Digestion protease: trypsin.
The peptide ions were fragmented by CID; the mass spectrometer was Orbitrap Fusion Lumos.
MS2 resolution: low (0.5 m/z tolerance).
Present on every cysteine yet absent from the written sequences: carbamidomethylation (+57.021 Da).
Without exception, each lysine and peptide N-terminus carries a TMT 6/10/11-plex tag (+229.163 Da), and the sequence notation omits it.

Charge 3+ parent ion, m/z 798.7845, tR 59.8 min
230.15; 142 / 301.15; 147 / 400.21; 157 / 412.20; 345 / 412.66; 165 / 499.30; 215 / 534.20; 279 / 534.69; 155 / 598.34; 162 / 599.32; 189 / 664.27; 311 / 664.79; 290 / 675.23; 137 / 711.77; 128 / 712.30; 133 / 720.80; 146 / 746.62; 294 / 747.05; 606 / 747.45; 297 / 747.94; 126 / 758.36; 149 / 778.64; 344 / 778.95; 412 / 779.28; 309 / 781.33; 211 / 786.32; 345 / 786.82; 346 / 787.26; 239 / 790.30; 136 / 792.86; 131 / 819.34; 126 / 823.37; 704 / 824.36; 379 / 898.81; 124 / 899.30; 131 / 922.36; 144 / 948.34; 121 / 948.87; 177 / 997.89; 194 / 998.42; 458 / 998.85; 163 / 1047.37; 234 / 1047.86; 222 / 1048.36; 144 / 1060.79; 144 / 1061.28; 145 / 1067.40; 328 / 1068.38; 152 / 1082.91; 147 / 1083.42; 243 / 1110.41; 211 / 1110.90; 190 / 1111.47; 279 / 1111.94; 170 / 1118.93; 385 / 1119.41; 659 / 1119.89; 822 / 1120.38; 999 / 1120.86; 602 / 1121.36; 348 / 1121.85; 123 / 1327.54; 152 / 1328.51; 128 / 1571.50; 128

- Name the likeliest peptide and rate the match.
  AVVVCPKDEDYKQR (0.99)

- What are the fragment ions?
  b1	301.15
b2	400.21
y4 2+	412.20
b3	499.30
y6 2+	534.20
b4	598.34
b8 2+	664.27
b5	758.36
b10 2+	786.82
prec-H2O 3+	792.86
y9 2+	819.34
y4	823.37
y4 iso1	824.36
y10 2+	899.30
y11 2+	948.87
y12 2+	998.42
y13 2+	1047.86
y6	1067.40
y6 iso1	1068.38
b13 2+	1110.90

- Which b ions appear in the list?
  b1, b2, b3, b4, b5, b8, b10 and b13.

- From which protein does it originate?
  Heterogeneous nuclear ribonucleoprotein U (HNRNPU, Q00839, Homo sapiens), residues 603 to 616 (other genes whose proteins hold it: 1).

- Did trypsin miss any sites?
  Yes, 2: after K7 and K12.

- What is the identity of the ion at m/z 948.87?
  m/z 948.87 = y11 2+; the last 11 residues (VCPKDEDYKQR), charge 2+.